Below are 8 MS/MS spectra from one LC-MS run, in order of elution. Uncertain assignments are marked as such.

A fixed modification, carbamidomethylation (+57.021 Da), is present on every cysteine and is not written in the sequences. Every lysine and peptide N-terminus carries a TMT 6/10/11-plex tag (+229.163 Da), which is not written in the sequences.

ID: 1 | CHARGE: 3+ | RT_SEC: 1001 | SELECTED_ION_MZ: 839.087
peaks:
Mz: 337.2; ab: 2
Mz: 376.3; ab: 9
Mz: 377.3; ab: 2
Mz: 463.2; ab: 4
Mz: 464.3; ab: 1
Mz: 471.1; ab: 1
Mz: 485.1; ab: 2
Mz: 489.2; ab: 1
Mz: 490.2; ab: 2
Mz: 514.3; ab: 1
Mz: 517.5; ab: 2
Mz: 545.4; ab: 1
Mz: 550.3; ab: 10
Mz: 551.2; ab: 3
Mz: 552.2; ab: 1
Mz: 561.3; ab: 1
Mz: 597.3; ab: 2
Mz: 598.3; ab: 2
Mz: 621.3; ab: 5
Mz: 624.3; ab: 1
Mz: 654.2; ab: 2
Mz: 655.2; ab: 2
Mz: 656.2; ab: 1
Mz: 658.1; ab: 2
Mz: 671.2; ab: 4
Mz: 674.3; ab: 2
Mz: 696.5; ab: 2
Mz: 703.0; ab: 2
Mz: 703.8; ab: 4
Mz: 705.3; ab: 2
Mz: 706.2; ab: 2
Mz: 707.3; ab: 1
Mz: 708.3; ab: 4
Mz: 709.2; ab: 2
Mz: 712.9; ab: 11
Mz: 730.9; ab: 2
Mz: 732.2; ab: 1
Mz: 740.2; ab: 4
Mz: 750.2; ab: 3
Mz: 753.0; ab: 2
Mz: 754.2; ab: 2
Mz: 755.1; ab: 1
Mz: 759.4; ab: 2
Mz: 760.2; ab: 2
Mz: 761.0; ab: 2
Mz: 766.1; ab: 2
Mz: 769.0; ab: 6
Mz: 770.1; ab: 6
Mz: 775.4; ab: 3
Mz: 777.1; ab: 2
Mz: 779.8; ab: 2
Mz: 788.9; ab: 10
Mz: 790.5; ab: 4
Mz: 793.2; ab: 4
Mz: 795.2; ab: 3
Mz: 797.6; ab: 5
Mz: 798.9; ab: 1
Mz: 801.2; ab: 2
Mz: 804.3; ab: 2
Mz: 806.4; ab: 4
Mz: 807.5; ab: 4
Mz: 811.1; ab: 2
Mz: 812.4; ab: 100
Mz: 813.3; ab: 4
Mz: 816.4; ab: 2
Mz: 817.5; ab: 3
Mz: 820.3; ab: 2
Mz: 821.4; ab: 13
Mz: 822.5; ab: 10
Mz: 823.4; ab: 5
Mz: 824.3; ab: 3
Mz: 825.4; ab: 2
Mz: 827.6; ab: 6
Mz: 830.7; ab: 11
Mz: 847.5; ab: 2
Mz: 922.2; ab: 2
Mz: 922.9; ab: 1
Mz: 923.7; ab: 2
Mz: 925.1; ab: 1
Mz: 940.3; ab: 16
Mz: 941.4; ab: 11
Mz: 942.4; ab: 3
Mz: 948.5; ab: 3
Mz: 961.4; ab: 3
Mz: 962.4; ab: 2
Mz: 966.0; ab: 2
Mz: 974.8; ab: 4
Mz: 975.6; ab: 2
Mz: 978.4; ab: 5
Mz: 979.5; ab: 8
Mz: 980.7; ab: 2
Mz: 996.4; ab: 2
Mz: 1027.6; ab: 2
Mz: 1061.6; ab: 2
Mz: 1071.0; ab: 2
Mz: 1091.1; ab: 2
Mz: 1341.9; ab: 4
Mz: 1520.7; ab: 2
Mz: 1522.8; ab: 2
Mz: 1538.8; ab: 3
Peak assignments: y1 +K = 376.3; y2 +S = 463.2; y3 +S = 550.3; y4 +A = 621.3; y5 +S = 708.3; y8 +GVN = 978.4; b5 = 793.2; b6 +F = 940.3; b12^2 = 712.9; b12-H2O^2 = 703.8; y15^2 or b14-H2O^2 = 788.9; y1 iso1 = 377.3; y2 iso1 = 464.3; y3 iso1 = 551.2; y5 iso1 = 709.2; b6 iso1 = 941.4
Likeliest peptide: MEDTSFPSGGN(+0.98)AIGVNSASSK
Match probability: 80%
Alternatives: MEDTSFPSGGNAIGVN(+0.98)SASSK (prob. 10%)
These differ only in where the modification sits.
Protein match: Protein enabled homolog (ENAH, Q8N8S7) | Species: Homo sapiens | Neutral mass: 2514.239 Da

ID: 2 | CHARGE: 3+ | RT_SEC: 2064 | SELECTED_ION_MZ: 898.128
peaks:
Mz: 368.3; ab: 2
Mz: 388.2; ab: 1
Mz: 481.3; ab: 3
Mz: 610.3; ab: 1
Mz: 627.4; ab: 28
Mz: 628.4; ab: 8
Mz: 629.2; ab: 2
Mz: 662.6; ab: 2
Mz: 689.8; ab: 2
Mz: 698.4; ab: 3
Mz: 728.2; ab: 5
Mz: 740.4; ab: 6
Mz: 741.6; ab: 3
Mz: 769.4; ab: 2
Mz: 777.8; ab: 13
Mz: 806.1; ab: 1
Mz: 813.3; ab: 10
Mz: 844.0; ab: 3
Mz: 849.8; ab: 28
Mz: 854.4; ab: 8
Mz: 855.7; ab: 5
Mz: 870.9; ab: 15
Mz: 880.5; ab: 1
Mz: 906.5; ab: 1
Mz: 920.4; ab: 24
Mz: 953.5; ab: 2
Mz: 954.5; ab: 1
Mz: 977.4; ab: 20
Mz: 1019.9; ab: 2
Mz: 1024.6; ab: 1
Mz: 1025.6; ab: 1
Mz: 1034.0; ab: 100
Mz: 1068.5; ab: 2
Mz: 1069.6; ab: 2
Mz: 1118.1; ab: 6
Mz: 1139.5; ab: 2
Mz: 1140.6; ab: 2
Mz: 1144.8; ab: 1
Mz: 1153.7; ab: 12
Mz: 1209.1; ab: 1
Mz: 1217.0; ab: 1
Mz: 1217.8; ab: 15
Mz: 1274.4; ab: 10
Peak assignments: y6 = 627.4; y7 +L = 740.4; y8 +N = 854.4; y9 +V = 953.5; b11^2 = 777.8; b12^2 +A = 813.3; b13^2 +D = 870.9; b14^2 +V = 920.4; b15^2 +N = 977.4; y6 iso1 = 628.4; y7 iso1 = 741.6; y9 iso1 = 954.5
Likeliest peptide: LQVEHPCTEMVADVNLPAAQLQ
Match probability: 90%
Alternatives: n/a
Elemental formula: C113[13C]4H191N30[15N]O37S2 | Calculated mass: 2691.3563 Da | Bond coverage: 6 of 21 | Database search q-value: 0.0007 | Protein match: Acetyl-CoA carboxylase 1 (ACACA, Q13085) | Species: Homo sapiens | Neutral mass: 2691.362 Da

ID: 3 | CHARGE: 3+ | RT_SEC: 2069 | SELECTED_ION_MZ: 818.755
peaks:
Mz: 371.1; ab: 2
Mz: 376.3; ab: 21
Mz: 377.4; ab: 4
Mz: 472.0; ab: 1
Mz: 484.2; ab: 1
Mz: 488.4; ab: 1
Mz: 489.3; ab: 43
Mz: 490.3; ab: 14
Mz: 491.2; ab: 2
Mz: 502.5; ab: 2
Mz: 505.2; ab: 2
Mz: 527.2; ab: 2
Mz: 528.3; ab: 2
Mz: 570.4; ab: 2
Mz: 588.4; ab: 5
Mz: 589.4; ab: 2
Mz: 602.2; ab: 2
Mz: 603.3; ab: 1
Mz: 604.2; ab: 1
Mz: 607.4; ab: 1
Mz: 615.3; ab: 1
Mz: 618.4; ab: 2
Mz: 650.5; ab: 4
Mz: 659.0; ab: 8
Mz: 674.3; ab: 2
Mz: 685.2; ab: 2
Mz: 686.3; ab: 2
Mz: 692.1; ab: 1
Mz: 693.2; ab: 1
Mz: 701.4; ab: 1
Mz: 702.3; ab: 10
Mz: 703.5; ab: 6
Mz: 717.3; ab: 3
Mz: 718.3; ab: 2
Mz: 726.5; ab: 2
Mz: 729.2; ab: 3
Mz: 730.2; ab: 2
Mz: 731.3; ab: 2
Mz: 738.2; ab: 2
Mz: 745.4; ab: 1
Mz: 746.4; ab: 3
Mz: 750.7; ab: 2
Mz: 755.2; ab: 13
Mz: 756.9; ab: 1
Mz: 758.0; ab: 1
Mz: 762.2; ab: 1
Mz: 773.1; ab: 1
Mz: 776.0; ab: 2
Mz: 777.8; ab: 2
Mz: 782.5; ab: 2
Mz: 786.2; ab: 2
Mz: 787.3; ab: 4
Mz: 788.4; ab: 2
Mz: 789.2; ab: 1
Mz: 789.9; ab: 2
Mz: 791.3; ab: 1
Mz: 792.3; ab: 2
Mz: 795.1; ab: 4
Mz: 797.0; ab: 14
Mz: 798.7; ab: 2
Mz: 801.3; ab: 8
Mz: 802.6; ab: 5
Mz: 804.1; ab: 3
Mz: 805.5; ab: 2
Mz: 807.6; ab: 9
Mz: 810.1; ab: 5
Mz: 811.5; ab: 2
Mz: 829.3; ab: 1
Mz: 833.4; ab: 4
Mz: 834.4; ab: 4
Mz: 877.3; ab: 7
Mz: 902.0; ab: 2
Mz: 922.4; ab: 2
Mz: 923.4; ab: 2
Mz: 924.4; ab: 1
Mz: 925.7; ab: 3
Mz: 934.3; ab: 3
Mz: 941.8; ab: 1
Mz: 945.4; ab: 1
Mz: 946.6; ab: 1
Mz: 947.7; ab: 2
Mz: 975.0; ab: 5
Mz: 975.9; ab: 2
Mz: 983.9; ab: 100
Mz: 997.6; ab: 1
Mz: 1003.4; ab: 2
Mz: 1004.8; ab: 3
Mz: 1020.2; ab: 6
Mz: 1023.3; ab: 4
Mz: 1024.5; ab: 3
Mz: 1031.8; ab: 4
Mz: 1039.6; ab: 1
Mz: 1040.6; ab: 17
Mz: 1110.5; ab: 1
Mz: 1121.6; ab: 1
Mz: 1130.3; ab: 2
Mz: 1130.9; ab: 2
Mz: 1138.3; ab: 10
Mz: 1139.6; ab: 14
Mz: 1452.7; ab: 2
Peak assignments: y1 +K = 376.3; y2 +L = 489.3; y3 +V = 588.4; y4 +N = 702.3; y5 +M = 833.4; y7 +GL = 1003.4; y10^2 +PSE = 659.0; b6 = 922.4; b7 +T = 1023.3; b8 +D = 1138.3; b11^2 +PSE = 726.5; b12^2 +G = 755.2; b13^2 +L = 811.5; b16^2 +MNV = 983.9; b11-H2O^2 = 717.3; y1 iso1 = 377.4; y2 iso1 = 490.3; y3 iso1 = 589.4; b7 iso1 = 1024.5
Likeliest peptide: PSYDTETDPSEGLMNVLK
Match probability: 99%
Alternatives: n/a
Elemental formula: C101[13C]8H174N22[15N]2O37S | Calculated mass: 2453.2402 Da | Bond coverage: 10 of 17 | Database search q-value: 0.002 | Protein match: Calcyclin-binding protein (CACYBP, Q9HB71) | Species: Homo sapiens | Neutral mass: 2453.243 Da

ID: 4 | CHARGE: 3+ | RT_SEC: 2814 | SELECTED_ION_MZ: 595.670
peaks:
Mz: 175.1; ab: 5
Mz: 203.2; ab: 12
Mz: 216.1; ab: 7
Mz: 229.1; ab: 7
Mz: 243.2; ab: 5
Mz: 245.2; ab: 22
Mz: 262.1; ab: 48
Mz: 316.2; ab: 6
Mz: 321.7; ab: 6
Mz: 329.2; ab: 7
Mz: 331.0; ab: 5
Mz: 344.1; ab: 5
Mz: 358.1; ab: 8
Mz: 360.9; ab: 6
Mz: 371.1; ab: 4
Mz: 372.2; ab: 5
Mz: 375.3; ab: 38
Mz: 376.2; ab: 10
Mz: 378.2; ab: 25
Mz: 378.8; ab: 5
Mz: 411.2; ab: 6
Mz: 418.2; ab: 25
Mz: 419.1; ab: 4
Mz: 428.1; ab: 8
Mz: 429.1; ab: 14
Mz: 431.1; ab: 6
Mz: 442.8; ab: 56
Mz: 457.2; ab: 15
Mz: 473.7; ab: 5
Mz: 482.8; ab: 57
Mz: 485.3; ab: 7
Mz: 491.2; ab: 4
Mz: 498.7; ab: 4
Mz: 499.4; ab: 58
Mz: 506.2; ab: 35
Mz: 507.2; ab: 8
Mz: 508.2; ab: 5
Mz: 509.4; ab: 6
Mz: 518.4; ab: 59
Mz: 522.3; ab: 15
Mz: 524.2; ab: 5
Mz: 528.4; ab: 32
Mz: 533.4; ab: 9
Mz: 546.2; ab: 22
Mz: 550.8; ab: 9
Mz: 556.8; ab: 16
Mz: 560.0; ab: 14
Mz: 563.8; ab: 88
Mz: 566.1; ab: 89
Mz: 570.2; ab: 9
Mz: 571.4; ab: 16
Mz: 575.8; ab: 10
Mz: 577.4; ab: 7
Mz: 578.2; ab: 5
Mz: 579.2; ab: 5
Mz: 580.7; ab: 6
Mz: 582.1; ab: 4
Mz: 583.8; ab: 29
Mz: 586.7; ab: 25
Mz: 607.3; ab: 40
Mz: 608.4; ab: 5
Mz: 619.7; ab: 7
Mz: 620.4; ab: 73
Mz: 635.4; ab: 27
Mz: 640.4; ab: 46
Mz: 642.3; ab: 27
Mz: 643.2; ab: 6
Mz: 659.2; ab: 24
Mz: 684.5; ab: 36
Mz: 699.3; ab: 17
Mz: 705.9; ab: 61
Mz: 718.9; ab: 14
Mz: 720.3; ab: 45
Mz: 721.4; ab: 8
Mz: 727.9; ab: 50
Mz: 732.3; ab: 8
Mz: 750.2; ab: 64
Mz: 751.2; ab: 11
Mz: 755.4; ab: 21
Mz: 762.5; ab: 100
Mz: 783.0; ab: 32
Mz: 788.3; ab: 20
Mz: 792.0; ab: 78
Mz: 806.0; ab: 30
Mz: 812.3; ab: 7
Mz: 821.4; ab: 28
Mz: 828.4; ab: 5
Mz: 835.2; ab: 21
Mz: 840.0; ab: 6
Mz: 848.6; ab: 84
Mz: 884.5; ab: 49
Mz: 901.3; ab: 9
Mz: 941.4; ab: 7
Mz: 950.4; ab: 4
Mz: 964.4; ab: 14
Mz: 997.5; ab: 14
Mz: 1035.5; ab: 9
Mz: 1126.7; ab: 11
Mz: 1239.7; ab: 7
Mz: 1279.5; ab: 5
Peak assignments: y2 +LA = 203.2; y4 +SQ = 418.2; y5 +Q = 546.2; y6 +L = 659.2; y7 +E = 788.3; y8 +I = 901.3; b1 +N = 344.1; b3 +VQ = 571.4; b5 +AL = 755.4; b6 +E = 884.5; b7 +I = 997.5; b7^2 = 499.4; b8 +E = 1126.7; b8^2 = 563.8; b9 +L = 1239.7; b9^2 = 620.4; b10^2 +Q = 684.5; b11^2 +S = 727.9; b12^2 +Q = 792.0; b13^2 +L = 848.6; b11-H2O^2 = 718.9; b12-H2O^2 = 783.0; a1 = 316.2; b4 or y6-NH3 = 642.3; y4 iso1 = 419.1
Likeliest peptide: NVQALEIELQSQLA
Match probability: 90%
Alternatives: n/a
Elemental formula: C75[13C]4H134N19[15N]O26 | Calculated mass: 1783.9883 Da | Bond coverage: 11 of 13 | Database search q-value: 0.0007 | Protein match: Keratin, type I cytoskeletal 10 (KRT10, P13645) | Species: Homo sapiens | Neutral mass: 1783.988 Da

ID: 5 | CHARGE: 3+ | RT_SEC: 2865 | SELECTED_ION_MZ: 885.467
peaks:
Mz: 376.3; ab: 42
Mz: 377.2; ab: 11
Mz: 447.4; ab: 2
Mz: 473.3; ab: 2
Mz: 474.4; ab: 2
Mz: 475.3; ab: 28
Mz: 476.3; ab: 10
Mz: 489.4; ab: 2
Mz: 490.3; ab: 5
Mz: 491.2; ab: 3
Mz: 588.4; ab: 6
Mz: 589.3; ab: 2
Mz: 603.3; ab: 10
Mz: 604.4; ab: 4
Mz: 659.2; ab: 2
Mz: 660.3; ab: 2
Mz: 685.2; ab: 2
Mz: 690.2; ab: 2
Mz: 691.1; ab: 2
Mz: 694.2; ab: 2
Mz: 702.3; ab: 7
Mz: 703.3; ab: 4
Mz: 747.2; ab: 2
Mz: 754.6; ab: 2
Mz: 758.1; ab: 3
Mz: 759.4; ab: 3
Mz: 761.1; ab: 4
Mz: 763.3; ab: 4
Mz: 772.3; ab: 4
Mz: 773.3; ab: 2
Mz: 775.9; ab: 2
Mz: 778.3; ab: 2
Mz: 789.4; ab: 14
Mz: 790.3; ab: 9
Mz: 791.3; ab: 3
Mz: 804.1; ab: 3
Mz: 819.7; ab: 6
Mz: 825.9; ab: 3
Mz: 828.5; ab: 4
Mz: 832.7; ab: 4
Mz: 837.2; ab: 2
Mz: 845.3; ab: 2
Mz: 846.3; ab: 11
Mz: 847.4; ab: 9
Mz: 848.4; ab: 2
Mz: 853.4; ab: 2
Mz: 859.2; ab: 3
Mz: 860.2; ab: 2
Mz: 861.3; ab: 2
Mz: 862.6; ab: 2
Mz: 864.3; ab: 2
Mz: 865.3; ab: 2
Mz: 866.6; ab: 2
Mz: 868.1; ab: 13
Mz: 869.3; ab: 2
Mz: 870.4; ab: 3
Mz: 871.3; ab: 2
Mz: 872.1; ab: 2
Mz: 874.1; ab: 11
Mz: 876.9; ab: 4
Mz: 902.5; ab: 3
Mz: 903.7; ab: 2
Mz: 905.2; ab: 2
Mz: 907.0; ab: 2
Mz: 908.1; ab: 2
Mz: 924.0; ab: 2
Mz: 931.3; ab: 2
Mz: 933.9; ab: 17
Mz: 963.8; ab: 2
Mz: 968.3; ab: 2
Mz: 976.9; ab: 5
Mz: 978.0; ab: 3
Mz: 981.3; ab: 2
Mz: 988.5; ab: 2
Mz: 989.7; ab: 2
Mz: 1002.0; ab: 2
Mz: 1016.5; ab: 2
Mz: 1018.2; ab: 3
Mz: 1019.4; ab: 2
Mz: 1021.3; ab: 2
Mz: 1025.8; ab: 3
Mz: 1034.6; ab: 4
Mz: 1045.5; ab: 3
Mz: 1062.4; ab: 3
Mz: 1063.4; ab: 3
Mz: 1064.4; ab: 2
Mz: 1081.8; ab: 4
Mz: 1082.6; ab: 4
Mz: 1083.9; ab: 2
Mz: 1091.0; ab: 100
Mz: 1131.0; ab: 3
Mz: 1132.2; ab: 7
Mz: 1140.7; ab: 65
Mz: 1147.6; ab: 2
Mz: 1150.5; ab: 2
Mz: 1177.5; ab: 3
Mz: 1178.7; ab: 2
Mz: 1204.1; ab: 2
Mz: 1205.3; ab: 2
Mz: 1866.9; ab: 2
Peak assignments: y1 +K = 376.3; y2 +V = 475.3; y3 +L = 588.4; y4 +N = 702.3; y5 +S = 789.4; y6 +I = 902.5; b2 +FI = 490.3; b3 +I = 603.3; b6 +GSV = 846.3; b8 +SE = 1062.4; b9 +D = 1177.5; b11^2 +N(+0.98)S = 690.2; b14^2 +EDE = 876.9; b15^2 +I = 933.9; b16^2 +S = 976.9; b6-H2O = 828.5; b14-H2O^2 = 868.1; y2 iso1 = 476.3; y3 iso1 = 589.3; b3 iso1 = 604.4; y4 iso1 = 703.3; y5 iso1 = 790.3; b9 iso1 = 1178.7
Likeliest peptide: FIIGSVSEDN(+0.98)SEDEISNLVK
Match probability: 75%
Alternatives: FIIGSVSEDNSEDEISN(+0.98)LVK (prob. 5%); anything else (prob. 20%)
These differ only in where the modification sits.
Neutral mass: 2653.379 Da

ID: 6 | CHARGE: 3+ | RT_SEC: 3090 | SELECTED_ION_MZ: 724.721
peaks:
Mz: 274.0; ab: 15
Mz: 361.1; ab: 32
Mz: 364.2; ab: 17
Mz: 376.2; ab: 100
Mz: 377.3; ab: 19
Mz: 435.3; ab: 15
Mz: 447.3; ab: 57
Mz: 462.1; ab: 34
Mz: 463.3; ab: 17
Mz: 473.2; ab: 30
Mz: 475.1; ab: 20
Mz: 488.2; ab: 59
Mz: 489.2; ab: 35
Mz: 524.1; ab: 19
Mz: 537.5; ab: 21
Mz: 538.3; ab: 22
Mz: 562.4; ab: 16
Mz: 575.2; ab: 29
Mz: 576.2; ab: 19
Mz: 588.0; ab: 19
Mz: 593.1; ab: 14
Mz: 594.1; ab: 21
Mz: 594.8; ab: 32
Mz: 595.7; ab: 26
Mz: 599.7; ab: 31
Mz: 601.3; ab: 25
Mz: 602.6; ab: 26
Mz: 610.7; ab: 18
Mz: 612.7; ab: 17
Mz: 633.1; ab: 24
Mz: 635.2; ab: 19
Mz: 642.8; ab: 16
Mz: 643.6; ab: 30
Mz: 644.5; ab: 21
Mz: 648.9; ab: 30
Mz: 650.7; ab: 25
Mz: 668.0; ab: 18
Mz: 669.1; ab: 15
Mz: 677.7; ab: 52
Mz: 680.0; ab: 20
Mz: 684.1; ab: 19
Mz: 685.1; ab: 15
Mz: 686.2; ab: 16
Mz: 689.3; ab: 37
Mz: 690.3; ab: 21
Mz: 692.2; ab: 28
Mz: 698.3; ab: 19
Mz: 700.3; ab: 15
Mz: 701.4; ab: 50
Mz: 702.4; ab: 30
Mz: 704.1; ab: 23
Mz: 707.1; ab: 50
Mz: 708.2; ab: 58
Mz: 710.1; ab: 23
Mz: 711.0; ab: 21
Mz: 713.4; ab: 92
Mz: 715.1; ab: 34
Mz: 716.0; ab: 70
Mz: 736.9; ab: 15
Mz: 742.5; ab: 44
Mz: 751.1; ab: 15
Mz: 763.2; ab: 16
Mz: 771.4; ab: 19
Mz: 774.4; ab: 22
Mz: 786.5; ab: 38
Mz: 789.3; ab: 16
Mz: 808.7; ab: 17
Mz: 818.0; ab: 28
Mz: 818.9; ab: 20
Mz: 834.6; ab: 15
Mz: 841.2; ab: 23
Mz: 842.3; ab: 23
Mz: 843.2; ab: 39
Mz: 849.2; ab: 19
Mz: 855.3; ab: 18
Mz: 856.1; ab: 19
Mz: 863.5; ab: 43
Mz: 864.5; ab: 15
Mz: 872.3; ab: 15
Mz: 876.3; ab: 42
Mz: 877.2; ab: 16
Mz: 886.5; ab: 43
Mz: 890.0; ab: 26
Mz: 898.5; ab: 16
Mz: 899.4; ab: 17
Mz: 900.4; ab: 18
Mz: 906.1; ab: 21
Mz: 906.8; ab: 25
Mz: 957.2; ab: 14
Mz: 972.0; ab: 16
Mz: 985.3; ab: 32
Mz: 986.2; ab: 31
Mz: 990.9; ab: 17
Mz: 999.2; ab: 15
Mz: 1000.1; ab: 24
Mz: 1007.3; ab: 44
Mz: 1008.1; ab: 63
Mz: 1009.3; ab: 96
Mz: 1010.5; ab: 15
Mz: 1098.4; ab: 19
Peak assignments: y2 +VR = 274.0; y4 +DV = 488.2; y5 +L = 601.3; y6 +V = 700.3; y7 +A = 771.4; y8 +D = 886.5; y9 +V = 985.3; b7^2 = 473.2; b10^2 +ELV = 643.6; b11^2 +D = 701.4; b12^2 +A = 736.9; b13^2 +V = 786.5; b14^2 +L = 843.2; b15^2 +D = 900.4
Likeliest peptide: GHYTEGAELVDAVLDVVR
Match probability: 90%
Alternatives: n/a
Elemental formula: C93[13C]4H155N24[15N]O31 | Calculated mass: 2171.1425 Da | Bond coverage: 9 of 17 | Neutral mass: 2171.141 Da

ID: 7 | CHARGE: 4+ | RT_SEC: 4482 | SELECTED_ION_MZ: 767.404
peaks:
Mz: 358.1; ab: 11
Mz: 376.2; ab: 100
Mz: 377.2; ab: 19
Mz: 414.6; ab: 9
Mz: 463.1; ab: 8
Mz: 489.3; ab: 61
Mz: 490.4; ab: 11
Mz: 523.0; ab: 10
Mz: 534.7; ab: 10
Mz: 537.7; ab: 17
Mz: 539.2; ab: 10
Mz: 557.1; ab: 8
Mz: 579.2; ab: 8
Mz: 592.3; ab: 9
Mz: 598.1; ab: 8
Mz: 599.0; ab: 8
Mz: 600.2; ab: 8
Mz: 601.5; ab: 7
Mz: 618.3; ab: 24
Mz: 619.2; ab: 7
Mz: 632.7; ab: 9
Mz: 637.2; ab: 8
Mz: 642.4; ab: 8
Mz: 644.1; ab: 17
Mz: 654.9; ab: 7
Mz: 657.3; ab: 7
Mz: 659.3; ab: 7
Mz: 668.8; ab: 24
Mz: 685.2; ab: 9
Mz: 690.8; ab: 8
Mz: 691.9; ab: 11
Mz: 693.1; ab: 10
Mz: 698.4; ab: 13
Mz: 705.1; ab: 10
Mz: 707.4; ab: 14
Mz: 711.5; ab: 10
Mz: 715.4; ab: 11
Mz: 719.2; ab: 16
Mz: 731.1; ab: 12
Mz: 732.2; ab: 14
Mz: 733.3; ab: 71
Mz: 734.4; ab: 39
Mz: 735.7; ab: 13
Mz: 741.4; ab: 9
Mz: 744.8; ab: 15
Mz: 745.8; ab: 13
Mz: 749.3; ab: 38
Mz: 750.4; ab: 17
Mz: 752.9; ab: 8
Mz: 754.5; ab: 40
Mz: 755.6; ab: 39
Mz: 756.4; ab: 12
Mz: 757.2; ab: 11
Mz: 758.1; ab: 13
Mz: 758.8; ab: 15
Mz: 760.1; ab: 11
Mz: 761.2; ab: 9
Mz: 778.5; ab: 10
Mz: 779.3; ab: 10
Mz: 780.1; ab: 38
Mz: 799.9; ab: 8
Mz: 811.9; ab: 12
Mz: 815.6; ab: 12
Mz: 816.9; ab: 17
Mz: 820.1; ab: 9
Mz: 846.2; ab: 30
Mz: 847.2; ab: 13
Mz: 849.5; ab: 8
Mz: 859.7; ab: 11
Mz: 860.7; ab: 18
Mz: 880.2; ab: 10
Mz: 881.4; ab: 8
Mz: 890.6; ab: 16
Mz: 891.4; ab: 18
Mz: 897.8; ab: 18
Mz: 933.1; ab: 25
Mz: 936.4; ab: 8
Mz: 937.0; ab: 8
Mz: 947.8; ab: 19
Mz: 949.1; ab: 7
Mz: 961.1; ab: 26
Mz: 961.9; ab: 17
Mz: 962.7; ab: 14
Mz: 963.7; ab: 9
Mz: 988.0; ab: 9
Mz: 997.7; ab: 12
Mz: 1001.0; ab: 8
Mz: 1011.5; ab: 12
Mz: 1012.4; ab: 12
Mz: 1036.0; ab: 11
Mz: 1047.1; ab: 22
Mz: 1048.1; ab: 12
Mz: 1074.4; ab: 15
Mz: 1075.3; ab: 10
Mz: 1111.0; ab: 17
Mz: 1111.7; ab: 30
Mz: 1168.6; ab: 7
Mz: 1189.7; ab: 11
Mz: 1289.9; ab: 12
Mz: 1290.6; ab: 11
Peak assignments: no ion series assigned
Likeliest peptide: unassigned
Neutral mass: 3065.587 Da

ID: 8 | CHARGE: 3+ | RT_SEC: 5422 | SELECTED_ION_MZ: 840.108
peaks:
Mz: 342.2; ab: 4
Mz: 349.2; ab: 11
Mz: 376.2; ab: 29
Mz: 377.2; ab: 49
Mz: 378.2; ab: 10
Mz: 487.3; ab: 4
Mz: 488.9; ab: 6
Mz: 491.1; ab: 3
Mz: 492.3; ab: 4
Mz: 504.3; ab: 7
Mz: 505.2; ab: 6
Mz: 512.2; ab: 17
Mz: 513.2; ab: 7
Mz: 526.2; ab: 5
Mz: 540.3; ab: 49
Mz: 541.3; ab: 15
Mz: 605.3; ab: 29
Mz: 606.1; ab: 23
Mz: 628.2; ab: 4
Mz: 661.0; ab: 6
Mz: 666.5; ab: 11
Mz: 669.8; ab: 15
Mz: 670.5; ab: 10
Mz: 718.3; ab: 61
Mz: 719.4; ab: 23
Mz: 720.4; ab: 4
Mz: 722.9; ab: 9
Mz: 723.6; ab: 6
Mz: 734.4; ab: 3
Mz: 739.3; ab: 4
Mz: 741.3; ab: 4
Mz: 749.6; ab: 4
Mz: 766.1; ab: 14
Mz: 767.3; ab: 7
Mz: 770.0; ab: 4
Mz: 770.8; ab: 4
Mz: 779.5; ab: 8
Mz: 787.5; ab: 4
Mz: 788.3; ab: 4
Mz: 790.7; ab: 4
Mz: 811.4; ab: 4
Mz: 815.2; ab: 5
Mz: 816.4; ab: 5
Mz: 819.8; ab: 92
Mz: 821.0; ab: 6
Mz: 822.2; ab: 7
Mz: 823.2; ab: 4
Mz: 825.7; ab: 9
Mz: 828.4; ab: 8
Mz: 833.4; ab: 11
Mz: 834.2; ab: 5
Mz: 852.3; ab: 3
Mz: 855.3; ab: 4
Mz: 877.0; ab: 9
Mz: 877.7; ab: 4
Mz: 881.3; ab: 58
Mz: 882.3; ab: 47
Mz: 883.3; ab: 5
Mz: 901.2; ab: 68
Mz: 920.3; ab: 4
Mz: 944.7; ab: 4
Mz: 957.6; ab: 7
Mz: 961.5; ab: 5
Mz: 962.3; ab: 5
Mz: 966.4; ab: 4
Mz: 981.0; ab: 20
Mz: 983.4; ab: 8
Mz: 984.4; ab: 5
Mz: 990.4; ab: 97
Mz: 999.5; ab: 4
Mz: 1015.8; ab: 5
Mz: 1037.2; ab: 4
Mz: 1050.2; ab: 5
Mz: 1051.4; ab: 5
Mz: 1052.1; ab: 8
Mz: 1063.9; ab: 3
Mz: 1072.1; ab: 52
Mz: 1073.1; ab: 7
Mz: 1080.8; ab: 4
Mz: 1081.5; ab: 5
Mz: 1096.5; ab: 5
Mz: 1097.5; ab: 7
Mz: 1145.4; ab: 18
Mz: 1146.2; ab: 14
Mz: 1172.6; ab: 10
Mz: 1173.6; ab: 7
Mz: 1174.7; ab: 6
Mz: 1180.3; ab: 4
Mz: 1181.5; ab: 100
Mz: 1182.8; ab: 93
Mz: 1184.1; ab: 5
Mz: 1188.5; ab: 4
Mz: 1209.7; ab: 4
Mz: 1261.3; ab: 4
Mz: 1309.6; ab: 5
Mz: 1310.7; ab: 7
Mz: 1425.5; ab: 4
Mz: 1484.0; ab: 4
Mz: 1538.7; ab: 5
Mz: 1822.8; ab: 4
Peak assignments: no ion series assigned
Likeliest peptide: unidentified
Neutral mass: 2517.302 Da

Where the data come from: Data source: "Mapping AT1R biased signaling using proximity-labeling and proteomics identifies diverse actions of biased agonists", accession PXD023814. In terms of species, the sample is from Homo sapiens. Sample conditions: material: cells (streptavidin-enriched proximity-labeled proteins); genotype: doxycycline-inducible AT1R-APEX overexpression; extract: biotin-streptavidin enrichment; method: TMT multiplexed labeling, Orbitrap. The enzyme used for digestion was trypsin. Fragmentation used: CID. MS2 resolution: low (0.5 m/z tolerance).